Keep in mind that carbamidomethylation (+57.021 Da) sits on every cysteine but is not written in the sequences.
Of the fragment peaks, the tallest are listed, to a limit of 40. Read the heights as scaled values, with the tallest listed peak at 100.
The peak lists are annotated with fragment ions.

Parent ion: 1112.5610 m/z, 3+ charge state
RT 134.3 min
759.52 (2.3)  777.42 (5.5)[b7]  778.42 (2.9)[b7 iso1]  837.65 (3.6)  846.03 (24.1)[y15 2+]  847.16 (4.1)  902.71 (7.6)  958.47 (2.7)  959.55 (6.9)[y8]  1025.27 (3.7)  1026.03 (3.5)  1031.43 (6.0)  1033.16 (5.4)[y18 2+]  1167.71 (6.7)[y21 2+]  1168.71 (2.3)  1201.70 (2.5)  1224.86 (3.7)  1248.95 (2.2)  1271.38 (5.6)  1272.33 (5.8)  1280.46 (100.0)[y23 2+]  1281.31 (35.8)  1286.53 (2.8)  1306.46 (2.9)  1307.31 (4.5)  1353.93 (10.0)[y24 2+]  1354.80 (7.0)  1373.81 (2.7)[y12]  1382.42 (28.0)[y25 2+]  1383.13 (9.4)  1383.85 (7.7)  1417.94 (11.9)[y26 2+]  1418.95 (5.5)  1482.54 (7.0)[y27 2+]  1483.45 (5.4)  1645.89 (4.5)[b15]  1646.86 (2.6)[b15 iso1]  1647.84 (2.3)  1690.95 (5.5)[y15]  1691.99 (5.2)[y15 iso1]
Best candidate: MIQEAGFPQGVINFLPGYGEEVGEYIVNHK - probable
Mods: none; Elemental formula: C153H227N37O45S; Calculated mass: 3334.6332 Da; Precursor error: +8.4 ppm; Cleavages seen: 10 of 29; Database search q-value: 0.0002; Protein: L-glutamate gamma-semialdehyde dehydrogenase (B9G79_12515, A0A1Z3NA48); Residues: 678-707; Order not fixed by the main ion series: M1-Q3, P8-Q9, G10-I12, N13-L15, P16-Y18, G19-V22, G23-K30

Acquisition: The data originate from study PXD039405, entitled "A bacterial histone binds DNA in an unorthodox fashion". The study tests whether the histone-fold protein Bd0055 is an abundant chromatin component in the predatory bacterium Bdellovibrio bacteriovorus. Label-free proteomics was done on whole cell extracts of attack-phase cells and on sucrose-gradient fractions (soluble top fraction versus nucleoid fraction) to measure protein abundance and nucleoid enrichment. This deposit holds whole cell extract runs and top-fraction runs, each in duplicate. Conditions of this sample: organism: Bdellovibrio bacteriovorus; material: cells; extract: sucrose gradient top fraction (soluble cytosolic proteins); method: LTQ Orbitrap Velos, CID, 120 min stepped gradient. Peptides were produced with trypsin as the protease. Dissociation method: CID. Fragment m/z values are accurate only to about 0.5.